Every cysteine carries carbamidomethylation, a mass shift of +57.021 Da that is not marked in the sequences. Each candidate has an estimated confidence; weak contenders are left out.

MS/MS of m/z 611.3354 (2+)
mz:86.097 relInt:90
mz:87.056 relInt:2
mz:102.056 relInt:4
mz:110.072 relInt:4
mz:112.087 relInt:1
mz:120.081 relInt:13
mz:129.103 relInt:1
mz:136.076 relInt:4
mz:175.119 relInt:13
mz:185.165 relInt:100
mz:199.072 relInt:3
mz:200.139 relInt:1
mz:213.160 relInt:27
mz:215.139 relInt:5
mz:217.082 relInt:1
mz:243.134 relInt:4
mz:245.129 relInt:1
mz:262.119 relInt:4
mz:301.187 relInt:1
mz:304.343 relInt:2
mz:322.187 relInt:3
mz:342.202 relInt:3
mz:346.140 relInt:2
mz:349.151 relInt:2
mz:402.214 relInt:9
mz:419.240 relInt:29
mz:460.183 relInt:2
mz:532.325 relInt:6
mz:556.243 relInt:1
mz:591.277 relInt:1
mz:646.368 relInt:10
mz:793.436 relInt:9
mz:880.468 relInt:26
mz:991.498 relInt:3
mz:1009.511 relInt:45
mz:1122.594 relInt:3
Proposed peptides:
  VIESFNIPFR - firm, 99%
Modifications: none; Theoretical neutral mass: 1220.6554 Da; Precursor error: +0.7 ppm; Intensity explained: 95%; Backbone bonds with an ion: 9 of 9; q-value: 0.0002; Observed mass: 1220.656 Da
What each peak is:
- y1, 175.119
- y2, 322.187
- y3, 419.240
- y4, 532.325
- y5, 646.368
- y6, 793.436
- y7, 880.468
- y8, 1009.511
- y9, 1122.594
- b2, 213.160
- b3, 342.202
- y3-NH3, 402.214
- y8-H2O, 991.498
- a2, 185.165
- ES-H2O internal, 199.072
- IE-CO internal, 215.139
- ES internal, 217.082
- IE internal, 243.134
- PF internal, 245.129
- FN internal, 262.119
- SFN internal, 349.151
- immonium L/I, 86.097
- immonium N, 87.056
- immonium E, 102.056
- immonium R-NH3, 112.087
- immonium F, 120.081

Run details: Protease: trypsin. Measured on Q Exactive.